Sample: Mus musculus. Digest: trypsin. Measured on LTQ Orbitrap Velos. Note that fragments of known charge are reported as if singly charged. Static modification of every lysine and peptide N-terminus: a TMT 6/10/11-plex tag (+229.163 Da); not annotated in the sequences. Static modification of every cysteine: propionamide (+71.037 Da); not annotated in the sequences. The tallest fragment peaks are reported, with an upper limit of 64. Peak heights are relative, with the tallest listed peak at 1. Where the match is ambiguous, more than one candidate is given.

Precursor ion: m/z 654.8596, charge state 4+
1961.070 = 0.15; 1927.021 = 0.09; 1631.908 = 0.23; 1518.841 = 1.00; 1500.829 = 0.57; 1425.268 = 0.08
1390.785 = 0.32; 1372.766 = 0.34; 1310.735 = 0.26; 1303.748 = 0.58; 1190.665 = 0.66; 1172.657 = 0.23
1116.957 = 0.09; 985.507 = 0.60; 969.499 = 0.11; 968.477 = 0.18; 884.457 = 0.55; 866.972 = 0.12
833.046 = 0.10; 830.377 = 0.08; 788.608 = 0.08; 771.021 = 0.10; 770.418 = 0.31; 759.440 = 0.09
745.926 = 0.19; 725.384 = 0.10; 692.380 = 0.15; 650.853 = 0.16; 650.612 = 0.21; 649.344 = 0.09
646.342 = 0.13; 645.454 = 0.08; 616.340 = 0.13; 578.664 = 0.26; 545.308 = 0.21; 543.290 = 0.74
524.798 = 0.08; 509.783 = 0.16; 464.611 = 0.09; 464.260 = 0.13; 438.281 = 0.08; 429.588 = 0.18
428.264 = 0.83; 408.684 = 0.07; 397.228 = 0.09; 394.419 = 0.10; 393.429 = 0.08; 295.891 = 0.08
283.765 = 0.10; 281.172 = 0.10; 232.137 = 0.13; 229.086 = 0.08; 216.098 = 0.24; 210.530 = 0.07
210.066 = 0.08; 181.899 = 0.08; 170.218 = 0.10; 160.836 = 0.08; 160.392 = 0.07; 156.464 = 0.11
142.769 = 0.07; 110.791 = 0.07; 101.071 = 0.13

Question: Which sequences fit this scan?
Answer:
1. KACADATLSQITNNIDPVGR	99%

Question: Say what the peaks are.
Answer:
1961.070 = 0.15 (b(14)); 1927.021 = 0.09 (?); 1631.908 = 0.23 (b(11)); 1518.841 = 1.00 (b(10)); 1500.829 = 0.57 (b(10)-H2O); 1425.268 = 0.08 (?)
1390.785 = 0.32 (b(9)); 1372.766 = 0.34 (b(9)-H2O); 1310.735 = 0.26 (?); 1303.748 = 0.58 (b(8)); 1190.665 = 0.66 (b(7)); 1172.657 = 0.23 (b(7)-H2O)
1116.957 = 0.09 (?); 985.507 = 0.60 (y(9)); 969.499 = 0.11 (?); 968.477 = 0.18 (y(9)-NH3); 884.457 = 0.55 (y(8)); 866.972 = 0.12 (b(12)++)
833.046 = 0.10 (?); 830.377 = 0.08 (?); 788.608 = 0.08 (?); 771.021 = 0.10 (?); 770.418 = 0.31 (y(7)); 759.440 = 0.09 (?)
745.926 = 0.19 (?); 725.384 = 0.10 (?); 692.380 = 0.15 (?); 650.853 = 0.16 (?); 650.612 = 0.21 (precursor-NH3++++); 649.344 = 0.09 (?)
646.342 = 0.13 (?); 645.454 = 0.08 (?); 616.340 = 0.13 (?); 578.664 = 0.26 (?); 545.308 = 0.21 (b(6)++); 543.290 = 0.74 (y(5))
524.798 = 0.08 (?); 509.783 = 0.16 (b(5)++); 464.611 = 0.09 (?); 464.260 = 0.13 (?); 438.281 = 0.08 (?); 429.588 = 0.18 (?)
428.264 = 0.83 (y(4)); 408.684 = 0.07 (?); 397.228 = 0.09 (?); 394.419 = 0.10 (?); 393.429 = 0.08 (?); 295.891 = 0.08 (?)
283.765 = 0.10 (?); 281.172 = 0.10 (?); 232.137 = 0.13 (y(2)); 229.086 = 0.08 (?); 216.098 = 0.24 (int(SQ)); 210.530 = 0.07 (?)
210.066 = 0.08 (?); 181.899 = 0.08 (?); 170.218 = 0.10 (?); 160.836 = 0.08 (?); 160.392 = 0.07 (?); 156.464 = 0.11 (?)
142.769 = 0.07 (?); 110.791 = 0.07 (?); 101.071 = 0.13 (imm Q)

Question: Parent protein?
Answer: Guanine nucleotide-binding protein G(I)/G(S)/G(T) subunit beta-1 (Gnb1, P62874), residues 23 to 42.

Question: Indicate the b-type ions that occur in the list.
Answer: b5, b6, b7, b8, b9, b10, b11, b12 and b14.

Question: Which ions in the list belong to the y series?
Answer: y2, y4, y5, y7, y8 and y9.

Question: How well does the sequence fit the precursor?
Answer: The deviation from the calculated m/z of 654.8599 is -0.5 ppm.